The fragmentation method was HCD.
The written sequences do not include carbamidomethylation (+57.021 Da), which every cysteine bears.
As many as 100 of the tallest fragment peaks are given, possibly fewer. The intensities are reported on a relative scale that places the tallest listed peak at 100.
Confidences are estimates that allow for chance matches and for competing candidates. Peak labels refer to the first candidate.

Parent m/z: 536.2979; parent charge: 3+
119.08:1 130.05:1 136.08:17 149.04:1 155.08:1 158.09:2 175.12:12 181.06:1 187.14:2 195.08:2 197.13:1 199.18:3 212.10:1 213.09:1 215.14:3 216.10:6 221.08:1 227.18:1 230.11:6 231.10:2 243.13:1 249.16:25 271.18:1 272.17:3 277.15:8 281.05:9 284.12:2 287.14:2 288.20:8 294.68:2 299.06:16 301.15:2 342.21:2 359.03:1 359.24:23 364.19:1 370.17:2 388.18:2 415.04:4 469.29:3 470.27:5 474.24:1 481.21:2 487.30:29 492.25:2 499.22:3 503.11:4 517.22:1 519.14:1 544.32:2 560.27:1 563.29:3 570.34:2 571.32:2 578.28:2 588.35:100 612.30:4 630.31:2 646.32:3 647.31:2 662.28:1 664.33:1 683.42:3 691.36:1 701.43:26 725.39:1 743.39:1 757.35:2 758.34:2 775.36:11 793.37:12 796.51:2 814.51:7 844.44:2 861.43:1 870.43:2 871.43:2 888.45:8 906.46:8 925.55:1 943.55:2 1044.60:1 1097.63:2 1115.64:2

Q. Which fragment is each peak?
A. 175.12 y1 +R | 288.20 y2 +L | 359.24 y3 +A | 487.30 y4 +Q | 588.35 y5 +T | 294.68 y5^2+ | 701.43 y6 +I | 814.51 y7 +L | 943.55 y8 +E | 1044.60 y9 +T | 1115.64 y10 +A | 277.15 b2 +YL | 364.19 b3 +S | 492.25 b4 +Q | 563.29 b5 +A | 664.33 b6 +T | 793.37 b7 +E | 906.46 b8 +L | 158.09 y1-NH3 | 271.18 y2-NH3 | 342.21 y3-NH3 | 469.29 y4-H2O | 470.27 y4-NH3 | 570.34 y5-H2O | 571.32 y5-NH3 | 683.42 y6-H2O | 796.51 y7-H2O | 925.55 y8-H2O | 1097.63 y10-H2O | 474.24 b4-H2O | 646.32 b6-H2O | 775.36 b7-H2O | 888.45 b8-H2O | 249.16 a2 | 187.14 internal IT-CO | 197.13 internal IT-H2O | 199.18 internal LI-CO | 212.10 internal TQ-H2O | 213.09 internal TE-H2O | 215.14 internal IT | 216.10 internal SQ | 227.18 internal LI | 230.11 internal TQ | 231.10 internal TE | 243.13 internal EL | 287.14 internal SQA | 301.15 internal QAT | 388.18 internal SQAT | 136.08 immonium Y

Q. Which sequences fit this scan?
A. YLSQATELITQALR
Conf.: very strong

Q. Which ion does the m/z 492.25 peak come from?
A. The ion observed at m/z 492.25 is b4. It represents the first 4 residues (YLSQ), charge 1+.

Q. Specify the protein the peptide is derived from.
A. Sorting nexin-15 (SNX15, Q9NRS6), residues 268 to 281.